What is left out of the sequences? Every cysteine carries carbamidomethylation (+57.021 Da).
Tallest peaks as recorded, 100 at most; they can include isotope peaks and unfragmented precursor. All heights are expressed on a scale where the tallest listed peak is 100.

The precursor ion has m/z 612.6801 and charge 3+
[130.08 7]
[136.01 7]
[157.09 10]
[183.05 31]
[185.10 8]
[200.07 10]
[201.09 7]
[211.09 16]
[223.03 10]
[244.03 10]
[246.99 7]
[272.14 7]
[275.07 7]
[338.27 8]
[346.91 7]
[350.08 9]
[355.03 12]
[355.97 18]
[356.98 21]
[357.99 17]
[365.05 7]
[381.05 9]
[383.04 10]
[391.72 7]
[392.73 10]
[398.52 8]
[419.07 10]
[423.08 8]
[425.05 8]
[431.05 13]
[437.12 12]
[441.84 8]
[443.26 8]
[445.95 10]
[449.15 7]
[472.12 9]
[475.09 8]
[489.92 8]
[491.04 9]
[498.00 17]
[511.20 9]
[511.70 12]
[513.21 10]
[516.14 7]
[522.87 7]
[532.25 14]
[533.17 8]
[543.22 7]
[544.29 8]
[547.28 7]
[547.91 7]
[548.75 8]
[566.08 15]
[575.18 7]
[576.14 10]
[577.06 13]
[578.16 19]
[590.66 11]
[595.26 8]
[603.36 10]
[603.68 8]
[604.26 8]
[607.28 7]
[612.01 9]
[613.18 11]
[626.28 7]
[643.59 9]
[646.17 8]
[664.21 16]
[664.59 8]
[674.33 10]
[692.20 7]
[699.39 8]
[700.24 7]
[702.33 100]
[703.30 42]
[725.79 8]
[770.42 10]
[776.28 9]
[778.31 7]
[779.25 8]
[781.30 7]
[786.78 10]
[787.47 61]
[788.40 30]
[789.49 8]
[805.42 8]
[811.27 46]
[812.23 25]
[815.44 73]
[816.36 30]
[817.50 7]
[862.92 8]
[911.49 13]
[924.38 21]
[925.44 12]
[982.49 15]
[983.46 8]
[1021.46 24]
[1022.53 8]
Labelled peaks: 702.33 b6; 815.44 b7; 811.27 y7; 703.30 b6 M+1; 816.36 b7 M+1; 812.23 y7 M+1; 1021.46 y9; 924.38 y8; 664.21 y6; 532.25 b4; 577.06 y5; 925.44 y8 M+1; 511.70 y9²⁺; 513.21 b9²⁺; 674.33 a6 or b12²⁺; 472.12 y4-H2O; 185.10 b3²⁺; 1022.53 y9 M+1; 646.17 y6-H2O; 136.01 imm Y; 130.08 y1-NH3
Assignment: RIVYLGLPLFSSDEVK
Confidence: 99%
Molecular formula: C86H138N20O24; Calculated monoisotopic mass: 1835.0193 Da; Precursor error: -0.4 ppm; Explained intensity: 37%; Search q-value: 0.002; Source protein: ATP-dependent Clp protease proteolytic subunit (Tery_1246, Q116I1); Location: 34-49; Cleavage: one end was not made by the enzyme; Order not shown by the fragments: R1-V3, L5-G6, S12-K16

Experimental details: Sample: Trichodesmium erythraeum IMS101. Proteolysis was carried out with trypsin. Which instrument? Orbitrap Fusion. Low-resolution MS/MS; allow 0.5 m/z on fragment masses.